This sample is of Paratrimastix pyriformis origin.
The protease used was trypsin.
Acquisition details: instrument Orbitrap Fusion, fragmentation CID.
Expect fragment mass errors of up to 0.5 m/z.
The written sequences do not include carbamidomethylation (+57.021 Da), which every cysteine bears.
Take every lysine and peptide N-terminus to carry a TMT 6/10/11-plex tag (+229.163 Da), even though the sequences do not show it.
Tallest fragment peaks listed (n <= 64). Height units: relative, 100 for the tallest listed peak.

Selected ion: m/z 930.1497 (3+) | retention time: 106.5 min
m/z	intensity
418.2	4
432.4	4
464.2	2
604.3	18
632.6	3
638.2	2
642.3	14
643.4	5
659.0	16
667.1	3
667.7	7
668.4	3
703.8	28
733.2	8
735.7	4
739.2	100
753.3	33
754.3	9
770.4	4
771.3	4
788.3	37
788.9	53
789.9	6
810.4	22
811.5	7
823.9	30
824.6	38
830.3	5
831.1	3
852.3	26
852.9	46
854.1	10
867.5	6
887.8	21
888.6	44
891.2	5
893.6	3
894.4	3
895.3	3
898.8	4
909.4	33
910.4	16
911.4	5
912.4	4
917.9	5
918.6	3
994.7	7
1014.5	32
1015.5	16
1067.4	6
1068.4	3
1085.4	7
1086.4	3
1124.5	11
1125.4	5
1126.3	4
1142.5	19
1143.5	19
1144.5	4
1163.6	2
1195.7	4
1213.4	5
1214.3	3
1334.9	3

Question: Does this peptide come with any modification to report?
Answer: The answer is no.

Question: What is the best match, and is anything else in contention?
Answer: TTPLPAPSPATAAAVAGASPPEGEQDR (99%)

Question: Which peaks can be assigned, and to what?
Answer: 418.2 (y3); 604.3 (y5); 733.2 (y6); 830.3 (y7); 1014.5 (y9); 1085.4 (y10); 1142.5 (y11); 1213.4 (y12); 642.3 (b4); 810.4 (b6); 994.7 (b8); 1334.9 (b12); 703.8 (b13^2); 739.2 (b14^2); 788.9 (b15^2); 823.9 (b16^2); 852.9 (b17^2); 887.8 (b18^2); 909.4 (y8-H2O); 1067.4 (y10-H2O); 1124.5 (y11-H2O); 643.4 (b4 isotope); 811.5 (b6 isotope); 831.1 (y7 isotope); 910.4 (y8-H2O isotope); 1015.5 (y9 isotope); 1086.4 (y10 isotope); 1214.3 (y12 isotope)

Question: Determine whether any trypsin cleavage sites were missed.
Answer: The peptide contains none.

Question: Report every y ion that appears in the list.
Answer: y3, y5, y6, y7, y9, y10, y11 and y12.